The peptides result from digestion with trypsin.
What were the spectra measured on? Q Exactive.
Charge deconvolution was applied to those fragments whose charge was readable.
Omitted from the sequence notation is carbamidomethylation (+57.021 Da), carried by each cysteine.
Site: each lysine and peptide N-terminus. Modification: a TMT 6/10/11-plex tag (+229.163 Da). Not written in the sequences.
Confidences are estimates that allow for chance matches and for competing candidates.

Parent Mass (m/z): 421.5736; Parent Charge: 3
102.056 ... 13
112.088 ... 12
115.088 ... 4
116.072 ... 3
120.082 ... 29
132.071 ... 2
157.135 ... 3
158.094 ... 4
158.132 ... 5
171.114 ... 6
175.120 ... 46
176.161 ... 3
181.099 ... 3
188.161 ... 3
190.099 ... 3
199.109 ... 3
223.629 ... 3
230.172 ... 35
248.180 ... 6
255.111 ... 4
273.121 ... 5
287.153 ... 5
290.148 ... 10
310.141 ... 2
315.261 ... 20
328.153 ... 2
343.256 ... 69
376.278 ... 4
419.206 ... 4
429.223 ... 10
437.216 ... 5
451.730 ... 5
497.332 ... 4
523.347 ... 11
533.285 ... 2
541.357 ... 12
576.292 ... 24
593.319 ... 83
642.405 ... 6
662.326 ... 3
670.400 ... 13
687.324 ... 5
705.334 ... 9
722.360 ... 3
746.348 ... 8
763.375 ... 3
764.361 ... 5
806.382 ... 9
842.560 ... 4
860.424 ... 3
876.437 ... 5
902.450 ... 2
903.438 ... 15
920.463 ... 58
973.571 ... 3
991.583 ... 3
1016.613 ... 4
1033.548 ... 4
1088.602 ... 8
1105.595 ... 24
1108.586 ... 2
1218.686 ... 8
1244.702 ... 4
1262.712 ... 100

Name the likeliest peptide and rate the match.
{"LPTEFRDR": "firm, 99%"}

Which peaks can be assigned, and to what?
102.056 Imm-E, 112.088 Imm-R-NH3, 120.082 Imm-F, 158.094 y1-NH3, 171.114 PT-CO internal, 175.120 y1, 181.099 PT-H2O internal, 199.109 PT internal, 223.629 y3^2, 230.172 whole tag, 273.121 y2-NH3, 290.148 y2, 310.141 PTE-H2O internal, 315.261 a1, 328.153 PTE internal, 343.256 b1, 419.206 FRD internal, 429.223 y3-NH3, 451.730 y7-H2O^2, 523.347 b3-H2O, 541.357 b3, 576.292 y4-NH3, 593.319 y4, 642.405 a4, 670.400 b4, 705.334 y5-NH3, 722.360 y5, 746.348 PTEFRD internal, 806.382 y6-NH3, 902.450 y7-H2O, 903.438 y7-NH3, 920.463 y7, 973.571 b6, 1088.602 b7, 1262.712 precursor